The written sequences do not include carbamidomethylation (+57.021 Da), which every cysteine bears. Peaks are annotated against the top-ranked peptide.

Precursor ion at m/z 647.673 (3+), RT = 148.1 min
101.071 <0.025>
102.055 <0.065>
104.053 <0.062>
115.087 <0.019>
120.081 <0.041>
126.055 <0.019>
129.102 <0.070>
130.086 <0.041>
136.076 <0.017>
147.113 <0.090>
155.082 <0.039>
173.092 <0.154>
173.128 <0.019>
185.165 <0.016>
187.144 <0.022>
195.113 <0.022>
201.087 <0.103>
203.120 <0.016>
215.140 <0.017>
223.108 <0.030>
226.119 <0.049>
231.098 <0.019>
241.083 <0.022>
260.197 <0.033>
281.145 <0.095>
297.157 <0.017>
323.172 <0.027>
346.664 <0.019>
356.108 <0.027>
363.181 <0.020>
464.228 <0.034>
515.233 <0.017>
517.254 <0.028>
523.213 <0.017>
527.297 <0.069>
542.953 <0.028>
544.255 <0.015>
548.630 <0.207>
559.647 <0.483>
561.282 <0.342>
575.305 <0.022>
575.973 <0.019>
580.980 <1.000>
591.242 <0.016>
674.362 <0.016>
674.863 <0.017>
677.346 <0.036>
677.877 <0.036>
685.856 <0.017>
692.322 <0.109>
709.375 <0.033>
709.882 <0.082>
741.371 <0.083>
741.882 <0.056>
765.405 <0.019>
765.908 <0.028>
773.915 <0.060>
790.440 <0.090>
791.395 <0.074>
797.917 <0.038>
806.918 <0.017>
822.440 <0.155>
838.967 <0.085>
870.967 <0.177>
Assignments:
580.980  y15³⁺
548.630  y14³⁺
870.967  y15²⁺
822.440  y14²⁺
173.092  a2
201.087  b2
147.113  y1
790.440  y14-CH4SO²⁺
838.967  y15-CH4SO²⁺
709.882  y12²⁺
129.102  y1-H2O
102.055  imm(E)
104.053  imm(M)
773.915  y13²⁺
130.086  y1-NH3
260.197  y2
765.908  y13-NH3²⁺ M+1
323.172  int PPQ
101.071  imm(Q)
765.405  y13-NH3²⁺
297.157  int PQA
674.863  y11²⁺ M+1
674.362  y11²⁺
Suggested sequence: AEPPQAM(ox)NALMRLNQLK [0.55] / AEPPQAMNALM(ox)RLNQLK [0.35]
Positional isomers that this scan does not fully resolve.
Protein match: Interleukin enhancer-binding factor 3 (ILF3, Q12906) | Position in protein: 397-413

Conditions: Sampled organism(s): Homo sapiens. Recorded for this sample: method: Q Exactive, LC-MS/MS. Peptides were generated by digestion with trypsin. Fragmentation technique: HCD.